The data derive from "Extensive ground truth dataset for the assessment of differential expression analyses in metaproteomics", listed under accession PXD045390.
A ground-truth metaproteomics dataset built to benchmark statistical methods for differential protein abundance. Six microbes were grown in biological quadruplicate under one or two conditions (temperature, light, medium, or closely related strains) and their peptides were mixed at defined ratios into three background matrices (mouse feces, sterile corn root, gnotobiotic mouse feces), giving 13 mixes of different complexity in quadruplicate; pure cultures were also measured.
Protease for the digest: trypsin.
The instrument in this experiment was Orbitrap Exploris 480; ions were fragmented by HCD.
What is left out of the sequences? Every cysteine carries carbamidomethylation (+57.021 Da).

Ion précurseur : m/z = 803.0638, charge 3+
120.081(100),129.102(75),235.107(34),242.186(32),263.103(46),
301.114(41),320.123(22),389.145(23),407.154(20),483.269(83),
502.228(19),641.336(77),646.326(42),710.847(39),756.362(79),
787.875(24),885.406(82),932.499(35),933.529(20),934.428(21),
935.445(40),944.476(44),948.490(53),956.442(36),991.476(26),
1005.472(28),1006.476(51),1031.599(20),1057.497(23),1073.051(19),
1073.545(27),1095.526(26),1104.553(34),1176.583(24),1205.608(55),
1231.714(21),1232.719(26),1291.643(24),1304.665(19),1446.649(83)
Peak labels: 483.269 is y4, 641.336 is y6 +GT, 756.362 is y7 +D, 885.406 is y8 +E, 956.442 is y9 +A, 1057.497 is y10 +T, 1446.649 is y13 +PYE, 787.875 is y14++ +K, 944.476 is y17++ +TVL, 1073.051 is y20++ +GSL, 263.103 is b2 +FD, 320.123 is b3 +G, 407.154 is b4 +S, 389.145 is b4-H2O, 502.228 is b5-H2O, 235.107 is a2, 242.186 is internal LK, 120.081 is imm(F), 1073.545 is y20++ isotope
Suggested sequence: FDGSLTVLKPYETAEDGTPNPR, confident, 99%
Modified residues: none; Molecular formula: C106H163N27O37; Monoisotopic mass: 2406.1703 Da; Precursor mass error: -0.3 ppm; Share of listed intensity explained: 55%; Bonds covered: 12 of 21; Measured neutral mass: 2406.170 Da; Order not shown by the fragments: F1-D2, T6-L8, P10-E12, G17-T18, P19-R22